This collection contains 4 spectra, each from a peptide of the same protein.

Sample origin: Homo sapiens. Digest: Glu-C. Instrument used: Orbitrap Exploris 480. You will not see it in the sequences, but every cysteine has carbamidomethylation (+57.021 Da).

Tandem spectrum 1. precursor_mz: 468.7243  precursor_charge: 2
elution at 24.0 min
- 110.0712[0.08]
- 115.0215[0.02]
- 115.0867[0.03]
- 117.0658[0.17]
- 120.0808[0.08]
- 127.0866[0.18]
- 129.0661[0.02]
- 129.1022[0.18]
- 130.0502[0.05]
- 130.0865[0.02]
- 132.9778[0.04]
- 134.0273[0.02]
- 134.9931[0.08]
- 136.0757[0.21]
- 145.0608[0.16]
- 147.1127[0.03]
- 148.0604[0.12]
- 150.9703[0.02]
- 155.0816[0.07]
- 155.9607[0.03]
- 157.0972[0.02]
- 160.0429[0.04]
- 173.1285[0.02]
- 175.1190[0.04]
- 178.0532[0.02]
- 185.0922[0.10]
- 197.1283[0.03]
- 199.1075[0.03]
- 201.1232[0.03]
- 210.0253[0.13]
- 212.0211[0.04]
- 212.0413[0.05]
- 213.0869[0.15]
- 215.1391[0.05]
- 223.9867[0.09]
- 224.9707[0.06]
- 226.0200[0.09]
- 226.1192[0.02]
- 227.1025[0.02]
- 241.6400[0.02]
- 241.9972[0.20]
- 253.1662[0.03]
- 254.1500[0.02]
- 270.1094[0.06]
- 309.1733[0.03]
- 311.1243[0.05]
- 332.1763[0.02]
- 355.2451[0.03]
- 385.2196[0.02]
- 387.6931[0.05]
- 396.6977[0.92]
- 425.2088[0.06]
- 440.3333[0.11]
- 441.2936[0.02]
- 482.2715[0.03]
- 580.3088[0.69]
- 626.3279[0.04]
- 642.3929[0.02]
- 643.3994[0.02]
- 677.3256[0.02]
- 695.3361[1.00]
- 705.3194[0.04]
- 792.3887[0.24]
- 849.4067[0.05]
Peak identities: [(117.07, "a2"), (127.09, "int. GP-CO"), (130.05, "y1-H2O"), (136.08, "imm. Y"), (145.06, "b2"), (148.06, "y1"), (155.08, "int. GP"), (185.09, "int. PD-CO"), (213.09, "int. PD"), (270.11, "int. GPD"), (311.12, "y2"), (385.22, "int. DLR"), (387.69, "y6-H2O^2+"), (396.70, "y6^2+"), (425.21, "y7^2+"), (482.27, "int. PDLR"), (580.31, "y4"), (626.33, "b6"), (677.33, "y5-H2O"), (695.34, "y5"), (792.39, "y6"), (849.41, "y7")]
Leading candidate: SGPDLRYE
Assignment confidence: almost certain, 99%

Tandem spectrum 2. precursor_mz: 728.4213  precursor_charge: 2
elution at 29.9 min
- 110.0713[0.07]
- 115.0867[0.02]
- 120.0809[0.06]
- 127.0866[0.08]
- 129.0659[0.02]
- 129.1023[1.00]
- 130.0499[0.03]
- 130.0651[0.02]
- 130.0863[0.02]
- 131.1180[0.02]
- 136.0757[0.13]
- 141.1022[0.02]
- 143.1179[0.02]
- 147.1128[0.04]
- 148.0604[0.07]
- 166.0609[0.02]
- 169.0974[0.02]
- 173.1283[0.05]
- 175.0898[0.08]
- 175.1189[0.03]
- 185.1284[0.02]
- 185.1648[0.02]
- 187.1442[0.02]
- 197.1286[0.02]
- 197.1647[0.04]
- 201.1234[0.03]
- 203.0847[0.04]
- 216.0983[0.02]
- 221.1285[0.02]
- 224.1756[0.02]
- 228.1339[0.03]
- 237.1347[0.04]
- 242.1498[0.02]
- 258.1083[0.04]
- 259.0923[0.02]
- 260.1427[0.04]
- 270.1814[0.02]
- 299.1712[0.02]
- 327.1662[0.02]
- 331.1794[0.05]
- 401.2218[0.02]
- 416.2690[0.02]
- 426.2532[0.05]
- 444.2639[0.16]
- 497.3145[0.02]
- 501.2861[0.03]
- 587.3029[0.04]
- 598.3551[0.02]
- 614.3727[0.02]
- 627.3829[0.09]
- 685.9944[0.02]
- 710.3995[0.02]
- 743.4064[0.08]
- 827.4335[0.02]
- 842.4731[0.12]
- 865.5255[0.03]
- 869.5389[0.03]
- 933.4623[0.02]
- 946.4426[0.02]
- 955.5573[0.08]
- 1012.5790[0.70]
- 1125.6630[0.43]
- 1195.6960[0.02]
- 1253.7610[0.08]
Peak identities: [(130.05, "y1-H2O"), (148.06, "y1"), (175.09, "a2"), (185.13, "int. AL"), (203.08, "b2"), (260.14, "int. MK"), (270.18, "int. GLV"), (327.17, "int. PGTA"), (331.18, "b3"), (416.27, "a4"), (426.25, "b4-H2O"), (444.26, "b4"), (501.29, "b5"), (587.30, "y6"), (598.36, "b12^2+"), (614.37, "b6"), (627.38, "y12^2+"), (743.41, "y7"), (842.47, "y8"), (869.54, "b8"), (955.56, "y9"), (1012.58, "y10"), (1125.66, "y11"), (1195.70, "b12"), (1253.76, "y12")]
Leading candidate: AMKIGLVRPGTALE
Assignment confidence: almost certain, 99%

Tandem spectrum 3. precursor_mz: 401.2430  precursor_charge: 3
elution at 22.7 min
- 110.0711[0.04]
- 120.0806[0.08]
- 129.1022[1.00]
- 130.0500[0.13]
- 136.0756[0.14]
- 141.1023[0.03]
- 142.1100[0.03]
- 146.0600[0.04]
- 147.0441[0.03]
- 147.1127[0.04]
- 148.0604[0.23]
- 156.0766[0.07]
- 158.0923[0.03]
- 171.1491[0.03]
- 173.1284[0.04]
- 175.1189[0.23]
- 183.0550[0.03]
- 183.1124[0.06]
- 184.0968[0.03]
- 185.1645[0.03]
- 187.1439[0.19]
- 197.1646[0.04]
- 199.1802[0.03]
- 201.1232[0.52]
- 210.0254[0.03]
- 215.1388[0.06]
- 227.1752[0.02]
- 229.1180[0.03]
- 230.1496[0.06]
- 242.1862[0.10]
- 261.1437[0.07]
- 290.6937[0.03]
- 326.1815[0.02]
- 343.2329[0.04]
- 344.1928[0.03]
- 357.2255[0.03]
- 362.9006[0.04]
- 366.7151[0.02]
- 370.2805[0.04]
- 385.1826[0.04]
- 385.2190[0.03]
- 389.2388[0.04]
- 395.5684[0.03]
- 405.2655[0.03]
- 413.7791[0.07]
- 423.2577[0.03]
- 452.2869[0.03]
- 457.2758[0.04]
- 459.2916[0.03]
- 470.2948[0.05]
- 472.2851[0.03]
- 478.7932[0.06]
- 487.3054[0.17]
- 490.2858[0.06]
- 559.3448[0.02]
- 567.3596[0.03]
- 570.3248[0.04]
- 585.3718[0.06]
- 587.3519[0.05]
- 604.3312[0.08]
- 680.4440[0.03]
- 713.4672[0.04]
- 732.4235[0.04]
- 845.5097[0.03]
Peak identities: [(130.05, "y1-H2O"), (148.06, "y1"), (201.12, "a2"), (229.12, "b2"), (261.14, "y2"), (290.69, "b5-H2O^2+"), (326.18, "int. KNT-H2O"), (343.23, "int. TKI"), (344.19, "int. KNT"), (362.90, "y9^3+"), (366.72, "y6^2+"), (370.28, "int. KLK"), (389.24, "y3"), (395.57, "precursor-NH3^3+"), (423.26, "y7^2+"), (452.29, "b4-H2O"), (457.28, "int. LKNT"), (470.29, "b4"), (472.29, "int. KNTK"), (478.79, "y8-NH3^2+"), (487.31, "y8^2+"), (490.29, "y4"), (604.33, "y5"), (732.42, "y6"), (845.51, "y7")]
Leading candidate: DLKLKNTKIE
Assignment confidence: almost certain, 99%

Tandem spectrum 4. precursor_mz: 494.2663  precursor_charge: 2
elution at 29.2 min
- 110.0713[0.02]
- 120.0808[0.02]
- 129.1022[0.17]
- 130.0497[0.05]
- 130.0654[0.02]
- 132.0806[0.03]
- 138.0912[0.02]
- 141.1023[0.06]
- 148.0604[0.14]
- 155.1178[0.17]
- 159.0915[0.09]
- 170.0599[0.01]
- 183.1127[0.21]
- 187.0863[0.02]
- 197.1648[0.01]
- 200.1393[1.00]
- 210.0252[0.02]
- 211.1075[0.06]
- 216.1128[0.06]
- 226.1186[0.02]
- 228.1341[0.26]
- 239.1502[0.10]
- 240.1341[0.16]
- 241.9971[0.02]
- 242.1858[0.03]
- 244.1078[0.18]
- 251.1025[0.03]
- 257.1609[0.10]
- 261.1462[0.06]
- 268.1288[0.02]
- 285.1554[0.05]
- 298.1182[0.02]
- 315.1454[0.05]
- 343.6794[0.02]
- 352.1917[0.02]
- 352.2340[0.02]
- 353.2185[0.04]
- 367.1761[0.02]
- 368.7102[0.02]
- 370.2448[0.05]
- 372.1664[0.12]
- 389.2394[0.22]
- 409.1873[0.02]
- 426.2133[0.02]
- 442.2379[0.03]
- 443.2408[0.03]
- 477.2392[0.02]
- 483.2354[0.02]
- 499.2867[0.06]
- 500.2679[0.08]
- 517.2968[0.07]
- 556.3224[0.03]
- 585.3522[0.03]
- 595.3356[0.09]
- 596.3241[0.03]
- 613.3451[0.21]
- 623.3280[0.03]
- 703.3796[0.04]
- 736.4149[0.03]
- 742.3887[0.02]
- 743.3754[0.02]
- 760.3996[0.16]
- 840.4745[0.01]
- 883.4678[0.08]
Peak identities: [(130.05, "y1-H2O"), (148.06, "y1"), (159.09, "imm. W"), (200.14, "a2"), (211.11, "b2-NH3"), (216.11, "int. GW-CO"), (228.13, "b2"), (242.19, "int. KL"), (244.11, "int. GW"), (257.16, "a3"), (261.15, "y2"), (268.13, "b3-NH3"), (285.16, "b3"), (315.15, "int. WQ"), (343.68, "y5-NH3^2+"), (352.19, "y5^2+"), (370.24, "int. QKL"), (372.17, "int. GWQ"), (389.24, "y3"), (443.24, "int. WQK"), (499.29, "y4-H2O"), (500.27, "y4-NH3"), (517.30, "y4"), (556.32, "int. WQKL"), (703.38, "y5"), (742.39, "y6-H2O"), (743.38, "y6-NH3"), (760.40, "y6"), (840.47, "b7")]
Leading candidate: NLGWQKLE
Assignment confidence: almost certain, 99%

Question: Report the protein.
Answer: Desmoplakin (DSP, P15924).